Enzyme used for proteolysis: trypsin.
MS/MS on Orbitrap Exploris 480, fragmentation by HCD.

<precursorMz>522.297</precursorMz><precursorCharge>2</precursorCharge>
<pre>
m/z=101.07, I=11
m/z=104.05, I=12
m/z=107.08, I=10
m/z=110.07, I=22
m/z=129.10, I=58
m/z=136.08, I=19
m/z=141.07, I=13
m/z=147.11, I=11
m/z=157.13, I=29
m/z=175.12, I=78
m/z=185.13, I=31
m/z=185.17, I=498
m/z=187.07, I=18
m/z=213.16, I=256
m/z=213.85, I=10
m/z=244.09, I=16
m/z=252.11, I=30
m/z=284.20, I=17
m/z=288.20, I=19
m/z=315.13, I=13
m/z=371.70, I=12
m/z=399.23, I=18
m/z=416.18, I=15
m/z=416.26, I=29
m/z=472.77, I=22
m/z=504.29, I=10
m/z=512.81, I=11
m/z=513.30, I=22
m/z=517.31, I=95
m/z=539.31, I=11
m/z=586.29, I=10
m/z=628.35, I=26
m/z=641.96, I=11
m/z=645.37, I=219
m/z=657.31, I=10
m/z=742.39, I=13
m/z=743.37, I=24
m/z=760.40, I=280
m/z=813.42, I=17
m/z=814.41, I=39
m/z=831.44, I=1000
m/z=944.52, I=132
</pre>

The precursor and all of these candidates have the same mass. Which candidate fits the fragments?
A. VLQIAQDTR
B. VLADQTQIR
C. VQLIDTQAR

Choice B, VLADQTQIR. b and y ions that find a matching peak: 5 for A, 12 for B and 3 for C.

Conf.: 99%
Peak labels:
- 175.12: y1
- 288.20: y2
- 416.26: y3
- 517.31: y4
- 645.37: y5
- 760.40: y6
- 831.44: y7
- 944.52: y8
- 472.77: y8++
- 213.16: b2
- 284.20: b3
- 399.23: b4
- 628.35: y5-NH3
- 742.39: y6-H2O
- 743.37: y6-NH3
- 371.70: y6-H2O++
- 813.42: y7-H2O
- 814.41: y7-NH3
- 185.17: a2
- 157.13: int. LA-CO
- 185.13: int. LA
- 187.07: int. AD
- 244.09: int. DQ
- 416.18: int. ADQT
- 101.07: Imm-Q